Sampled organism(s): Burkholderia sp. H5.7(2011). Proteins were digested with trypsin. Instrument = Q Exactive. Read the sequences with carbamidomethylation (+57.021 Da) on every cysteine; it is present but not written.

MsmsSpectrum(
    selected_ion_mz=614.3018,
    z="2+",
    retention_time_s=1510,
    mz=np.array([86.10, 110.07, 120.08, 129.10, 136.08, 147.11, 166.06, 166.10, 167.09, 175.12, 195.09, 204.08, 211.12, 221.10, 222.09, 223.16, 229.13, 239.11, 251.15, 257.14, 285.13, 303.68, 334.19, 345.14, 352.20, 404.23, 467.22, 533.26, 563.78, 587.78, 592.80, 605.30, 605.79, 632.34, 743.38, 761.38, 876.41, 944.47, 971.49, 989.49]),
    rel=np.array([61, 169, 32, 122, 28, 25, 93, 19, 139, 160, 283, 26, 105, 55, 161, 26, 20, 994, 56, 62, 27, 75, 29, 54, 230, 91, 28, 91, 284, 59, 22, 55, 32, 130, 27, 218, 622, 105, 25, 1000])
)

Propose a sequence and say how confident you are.
THLDEVESAAR, confident

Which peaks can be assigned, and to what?
y1 = 175.12; y4 = 404.23; y5 = 533.26; y6 = 632.34; y7 = 761.38; y8 = 876.41; y9 = 989.49; y10(2+) = 563.78; b2 = 239.11; b3 = 352.20; b4 = 467.22; y2-17 = 229.13; b2-18 = 221.10; b3-18 = 334.19; a2 = 211.12; parent-18(2+) = 605.30; parent-17(2+) = 605.79; internal HL-28 = 223.16; internal HL = 251.15; immonium L/I = 86.10; immonium H = 110.07

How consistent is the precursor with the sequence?
The error is -0.1 ppm relative to the theoretical m/z of 614.3018.

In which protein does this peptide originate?
Universal stress protein UspA (BW685_09010, A0A1R1JEY4, Burkholderia ubonensis), residues 68 to 78.

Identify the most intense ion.
m/z 989.49 is y9: the last 9 residues (LDEVESAAR), charge 1+.